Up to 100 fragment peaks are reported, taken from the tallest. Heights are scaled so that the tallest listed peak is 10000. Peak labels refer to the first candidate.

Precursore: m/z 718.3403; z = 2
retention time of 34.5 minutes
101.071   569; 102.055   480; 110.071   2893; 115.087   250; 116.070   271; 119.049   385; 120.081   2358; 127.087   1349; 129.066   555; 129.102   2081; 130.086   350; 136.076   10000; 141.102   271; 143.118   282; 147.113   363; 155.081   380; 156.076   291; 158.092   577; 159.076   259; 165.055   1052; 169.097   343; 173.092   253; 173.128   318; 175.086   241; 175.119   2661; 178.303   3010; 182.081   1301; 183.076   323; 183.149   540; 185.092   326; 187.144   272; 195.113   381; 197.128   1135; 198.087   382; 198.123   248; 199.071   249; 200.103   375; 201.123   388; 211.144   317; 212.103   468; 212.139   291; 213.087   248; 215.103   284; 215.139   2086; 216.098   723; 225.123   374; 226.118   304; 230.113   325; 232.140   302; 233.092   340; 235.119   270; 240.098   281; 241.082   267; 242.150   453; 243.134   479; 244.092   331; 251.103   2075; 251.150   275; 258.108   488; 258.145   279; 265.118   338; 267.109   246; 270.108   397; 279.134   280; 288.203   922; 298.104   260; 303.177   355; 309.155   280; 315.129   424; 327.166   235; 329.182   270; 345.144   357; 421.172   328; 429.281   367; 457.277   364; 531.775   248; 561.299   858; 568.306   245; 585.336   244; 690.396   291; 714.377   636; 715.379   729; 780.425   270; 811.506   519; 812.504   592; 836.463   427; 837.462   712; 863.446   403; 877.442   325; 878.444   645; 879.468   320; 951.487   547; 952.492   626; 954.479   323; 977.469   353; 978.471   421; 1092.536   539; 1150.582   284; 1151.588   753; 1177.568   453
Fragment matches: 182.081 -> y1 +Y, 345.144 -> y2 +Y, 457.277 -> b4, 585.336 -> b5 +Q, 714.377 -> b6 +E, 877.442 -> b7 +Y, 198.123 -> b2-H2O, 327.166 -> b3-NH3, 568.306 -> b5-NH3, 429.281 -> a4, 329.182 -> internal SQI, 421.172 -> internal QEY, 101.071 -> imm Q, 102.055 -> imm E, 136.076 -> imm Y
Likeliest peptide: KSQIQEYVDYY
Posterior probability: 90%
Next best: n/a
Modifications: none; Cleavages seen: 6 of 10; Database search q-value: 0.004; Protein's organism: Scylla paramamosain; Precursor neutral mass: 1434.666 Da; Peptide ends: one end was not made by the enzyme; Order taken from the database: K1-I4, V8-D9

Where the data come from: Species of origin: Scylla paramamosain. Peptides were generated by digestion with trypsin. The peptide ions were fragmented by HCD; the mass spectrometer was Orbitrap Fusion Lumos.